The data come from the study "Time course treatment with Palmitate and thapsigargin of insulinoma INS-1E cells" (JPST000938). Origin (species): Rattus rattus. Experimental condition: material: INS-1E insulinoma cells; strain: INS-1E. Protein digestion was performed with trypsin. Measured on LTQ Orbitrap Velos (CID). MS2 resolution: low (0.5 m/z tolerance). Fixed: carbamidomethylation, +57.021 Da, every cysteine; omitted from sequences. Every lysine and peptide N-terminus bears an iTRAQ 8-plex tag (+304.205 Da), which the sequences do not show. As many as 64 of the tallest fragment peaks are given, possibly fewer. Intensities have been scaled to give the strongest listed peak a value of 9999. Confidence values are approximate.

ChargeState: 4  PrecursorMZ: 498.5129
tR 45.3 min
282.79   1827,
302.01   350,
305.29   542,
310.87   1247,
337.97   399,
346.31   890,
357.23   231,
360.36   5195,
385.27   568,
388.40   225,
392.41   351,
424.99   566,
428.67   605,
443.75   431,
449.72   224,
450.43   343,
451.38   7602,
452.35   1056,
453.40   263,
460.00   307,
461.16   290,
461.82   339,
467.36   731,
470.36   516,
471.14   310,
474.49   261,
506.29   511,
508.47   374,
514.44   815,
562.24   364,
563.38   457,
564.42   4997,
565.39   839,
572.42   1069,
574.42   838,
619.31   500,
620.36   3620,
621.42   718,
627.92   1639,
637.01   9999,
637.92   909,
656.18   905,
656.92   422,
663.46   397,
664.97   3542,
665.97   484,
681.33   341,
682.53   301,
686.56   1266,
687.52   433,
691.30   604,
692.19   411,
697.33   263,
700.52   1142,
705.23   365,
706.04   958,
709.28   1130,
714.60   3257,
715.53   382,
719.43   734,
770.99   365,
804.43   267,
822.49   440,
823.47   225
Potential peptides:
#1 SNNVEM(+15.99)DW(+31.99)VLK: 0.85
Elemental formula: C72[13C]14H139N21[15N]2O28S | Calculated mass: 1990.0291 Da | Error: -3.3 ppm | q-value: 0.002 | Residues the ladder does not order: M6-W8
Fragment annotation: {"637.01": "y(7)^2+", "451.38": "y(1)", "360.36": "b(4)^2+", "564.42": "y(2)", "620.36": "b(3)", "664.97": "b(8)^2+", "714.60": "b(9)^2+", "282.79": "y(2)^2+", "627.92": "y(7)-H2O^2+", "686.56": "y(8)^2+", "310.87": "b(3)^2+", "572.42": "y(6)^2+", "452.35": "y(1) isotope", "565.39": "y(2) isotope", "719.43": "b(4)", "621.42": "b(3) isotope", "506.29": "b(2)", "663.46": "y(3)", "392.41": "b(1)"}